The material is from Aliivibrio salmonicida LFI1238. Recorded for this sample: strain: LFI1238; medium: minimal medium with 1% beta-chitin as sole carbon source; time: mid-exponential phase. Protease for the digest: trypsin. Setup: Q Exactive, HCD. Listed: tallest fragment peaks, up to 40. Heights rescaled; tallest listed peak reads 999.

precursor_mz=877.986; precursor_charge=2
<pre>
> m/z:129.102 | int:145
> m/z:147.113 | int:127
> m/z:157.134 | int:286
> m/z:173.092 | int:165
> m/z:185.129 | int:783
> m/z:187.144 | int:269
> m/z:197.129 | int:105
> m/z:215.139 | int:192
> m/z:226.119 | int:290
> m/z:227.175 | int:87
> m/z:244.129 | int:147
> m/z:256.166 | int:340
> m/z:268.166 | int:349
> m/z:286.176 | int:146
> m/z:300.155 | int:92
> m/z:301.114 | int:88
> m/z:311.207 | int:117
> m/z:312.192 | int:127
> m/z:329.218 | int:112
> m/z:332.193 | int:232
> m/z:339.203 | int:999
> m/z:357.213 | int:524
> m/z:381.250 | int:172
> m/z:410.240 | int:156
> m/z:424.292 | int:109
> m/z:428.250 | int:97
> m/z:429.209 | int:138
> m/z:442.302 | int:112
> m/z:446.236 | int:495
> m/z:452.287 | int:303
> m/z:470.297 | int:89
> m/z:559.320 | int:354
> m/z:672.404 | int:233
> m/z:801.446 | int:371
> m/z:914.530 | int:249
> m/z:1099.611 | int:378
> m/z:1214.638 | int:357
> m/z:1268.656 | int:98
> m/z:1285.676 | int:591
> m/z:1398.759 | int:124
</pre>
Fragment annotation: 147.113: y1, 332.193: y3, 446.236: y4, 559.320: y5, 672.404: y6, 801.446: y7, 914.530: y8, 1099.611: y10, 1214.638: y11, 1285.676: y12, 1398.759: y13, 185.129: b2, 256.166: b3, 357.213: b4, 470.297: b5, 129.102: y1-18, 429.209: y4-17, 1268.656: y12-17, 339.203: b4-18, 452.287: b5-18, 157.134: a2, 329.218: a4, 442.302: a5, 173.092: internal AT, 187.144: internal TI-28, 197.129: internal TI-18, 215.139: internal TI, 226.119: internal AAT-18, 227.175: internal LL, 244.129: internal AAT, 268.166: internal ATI-18, 286.176: internal ATI, 300.155: internal IAD, 301.114: internal DGQ
Call: LAATIADGQIELLNGQK [firm, 99%]
Chemical formula: C76H131N21O26
Theoretical neutral mass: 1753.9574 Da
Matched intensity: 92%
Bonds covered: 13 of 16
From protein: Lipoprotein (VSAL_I2040, B6EHR3)
Location: 403-419
Stretches of unproven order: L1-A2, G8-Q9, G15-Q16